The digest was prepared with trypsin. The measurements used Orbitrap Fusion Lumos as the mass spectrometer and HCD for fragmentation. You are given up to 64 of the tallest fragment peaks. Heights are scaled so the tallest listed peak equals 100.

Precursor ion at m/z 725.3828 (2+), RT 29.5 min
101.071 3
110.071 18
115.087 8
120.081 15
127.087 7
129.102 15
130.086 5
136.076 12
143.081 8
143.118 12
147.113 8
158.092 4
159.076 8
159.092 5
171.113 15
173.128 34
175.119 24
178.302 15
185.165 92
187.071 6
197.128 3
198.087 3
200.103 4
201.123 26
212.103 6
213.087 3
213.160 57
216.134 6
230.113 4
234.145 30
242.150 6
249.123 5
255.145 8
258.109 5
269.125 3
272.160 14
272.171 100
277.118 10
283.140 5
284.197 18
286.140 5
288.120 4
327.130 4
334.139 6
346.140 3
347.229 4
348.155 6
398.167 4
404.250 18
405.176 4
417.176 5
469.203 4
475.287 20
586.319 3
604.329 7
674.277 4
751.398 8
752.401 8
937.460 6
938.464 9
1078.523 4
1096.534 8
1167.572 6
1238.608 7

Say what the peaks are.
147.113	y1
234.145	y2
347.229	y3
404.250	y4
475.287	y5
604.329	y6
751.398	y7
937.460	y9
213.160	b2
284.197	b3
129.102	y1-H2O
130.086	y1-NH3
216.134	y2-H2O
586.319	y6-H2O
185.165	a2
200.103	internal AAG
212.103	internal AGT-H2O
230.113	internal AGT
242.150	internal VAA
258.109	internal EAG
288.120	internal TGE
334.139	internal GEF
348.155	internal FEA
405.176	internal FEAG
120.081	F immonium

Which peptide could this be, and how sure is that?
IVAAGTGEFEAGISK, 99%

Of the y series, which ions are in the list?
y1, y2, y3, y4, y5, y6, y7 and y9.